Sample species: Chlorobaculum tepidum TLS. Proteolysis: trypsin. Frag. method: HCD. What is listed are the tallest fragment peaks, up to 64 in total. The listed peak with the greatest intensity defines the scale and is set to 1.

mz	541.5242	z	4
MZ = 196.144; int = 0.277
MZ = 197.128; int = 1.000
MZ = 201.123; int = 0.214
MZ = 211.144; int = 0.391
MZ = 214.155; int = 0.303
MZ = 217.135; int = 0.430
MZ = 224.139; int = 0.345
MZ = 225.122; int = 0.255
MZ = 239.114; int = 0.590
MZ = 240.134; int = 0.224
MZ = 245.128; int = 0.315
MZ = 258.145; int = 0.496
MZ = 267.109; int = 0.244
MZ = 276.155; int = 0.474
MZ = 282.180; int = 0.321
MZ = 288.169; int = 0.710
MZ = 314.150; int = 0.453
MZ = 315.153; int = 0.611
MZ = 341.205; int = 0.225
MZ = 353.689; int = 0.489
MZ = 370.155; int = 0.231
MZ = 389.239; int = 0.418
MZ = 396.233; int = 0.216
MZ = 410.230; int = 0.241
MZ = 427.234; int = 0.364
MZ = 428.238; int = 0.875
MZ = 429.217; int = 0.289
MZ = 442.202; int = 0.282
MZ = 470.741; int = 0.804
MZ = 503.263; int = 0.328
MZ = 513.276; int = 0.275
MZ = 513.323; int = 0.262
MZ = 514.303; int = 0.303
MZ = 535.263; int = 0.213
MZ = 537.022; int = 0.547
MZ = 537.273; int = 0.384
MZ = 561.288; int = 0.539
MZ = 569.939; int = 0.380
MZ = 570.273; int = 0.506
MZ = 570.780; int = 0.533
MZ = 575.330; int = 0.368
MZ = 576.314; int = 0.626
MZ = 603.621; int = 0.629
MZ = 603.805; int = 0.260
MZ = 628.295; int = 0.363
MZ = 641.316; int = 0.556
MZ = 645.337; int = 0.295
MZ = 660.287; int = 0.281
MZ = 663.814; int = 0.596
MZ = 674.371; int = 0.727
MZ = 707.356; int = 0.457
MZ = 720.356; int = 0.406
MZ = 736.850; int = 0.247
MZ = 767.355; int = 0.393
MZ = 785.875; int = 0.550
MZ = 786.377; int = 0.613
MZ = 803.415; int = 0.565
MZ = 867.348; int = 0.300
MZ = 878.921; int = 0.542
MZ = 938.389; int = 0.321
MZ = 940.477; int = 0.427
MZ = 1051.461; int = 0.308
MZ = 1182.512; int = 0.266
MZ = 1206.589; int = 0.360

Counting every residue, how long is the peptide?
The peptide has 19 residues.

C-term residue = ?
The residue is lysine (K).

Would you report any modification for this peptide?
No, none.

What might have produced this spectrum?
QLLTHMLADAEHELGDIEK - high, 99%

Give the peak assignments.
a2 (214.16), b2-H2O (224.14), b2-NH3 (225.12), int(TH) (239.11), y2-H2O (258.15), int(EH) (267.11), y2 (276.16), b5-H2O²⁺ (288.17), b6-H2O²⁺ (353.69), int(THM) (370.16), y3 (389.24), b7-H2O²⁺ (410.23), y8²⁺ (470.74), b9-H2O²⁺ (503.26), y9²⁺ (535.26), parent-H2O⁴⁺ (537.02), parent-NH3⁴⁺ (537.27), y5 (561.29), y15³⁺ (569.94), y15³⁺ 13C (570.27), y10²⁺ (570.78), b5-H2O (575.33), b5-NH3 (576.31), y16³⁺ (603.62), y11²⁺ (628.30), y17³⁺ (641.32), y12²⁺ (663.81), y6 (674.37), b6-NH3 (707.36), y13²⁺ (720.36), b13-NH3²⁺ (736.85), y14²⁺ (785.88), y14²⁺ 13C (786.38), y7 (803.42), b16-H2O²⁺ (878.92), y8 (940.48), b11-NH3 (1206.59)

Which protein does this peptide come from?
Amidophosphoribosyltransferase (purF, Q8KFL3), residues 423 to 441.

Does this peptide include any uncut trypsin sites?
The peptide contains none.

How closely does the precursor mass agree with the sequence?
The calculated m/z equals 541.5242; accordingly, the error equals 0.0 ppm.